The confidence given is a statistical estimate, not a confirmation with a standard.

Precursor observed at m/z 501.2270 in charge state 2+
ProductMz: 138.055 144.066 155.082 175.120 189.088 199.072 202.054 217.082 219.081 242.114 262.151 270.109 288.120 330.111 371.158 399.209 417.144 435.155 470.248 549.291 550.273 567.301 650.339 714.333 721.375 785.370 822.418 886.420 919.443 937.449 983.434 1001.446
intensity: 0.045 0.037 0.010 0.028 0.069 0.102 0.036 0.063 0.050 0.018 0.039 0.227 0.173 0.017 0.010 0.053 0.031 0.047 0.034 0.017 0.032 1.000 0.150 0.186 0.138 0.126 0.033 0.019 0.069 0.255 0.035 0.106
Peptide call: DTAM(+15.99)PAHSR
Confidence: 0.99
Mass error: -0.2 ppm
Protein match: Exonuclease 1 (EXO1, Q9UQ84)
Residues the ladder does not order: none
Peak annotations: y1 +R 175.120 | y2 +S 262.151 | y3 +H 399.209 | y4 +A 470.248 | y5 +P 567.301 | y6 +M(+15.99) 714.333 | y7 +A 785.370 | y8 +T 886.420 | b2 +DT 217.082 | b3 +A 288.120 | b4 +M(+15.99) 435.155 | y5-H2O 549.291 | y5-NH3 550.273 | y6-CH4SO 650.339 | y7-CH4SO 721.375 | y8-CH4SO 822.418 | b2-H2O 199.072 | b3-H2O 270.109 | b4-CH4SO 371.158 | b4-H2O 417.144 | a2 189.088 | parent 1001.446 | internal AM(+15.99) 219.081

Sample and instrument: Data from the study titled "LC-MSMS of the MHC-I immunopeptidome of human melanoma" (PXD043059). The biological source of the sample is Homo sapiens. Experimental condition: extract: MHC class I immunoprecipitated peptides. Digestion protocol: none (no protease). The experiment used orbitrap as its mass spectrometer.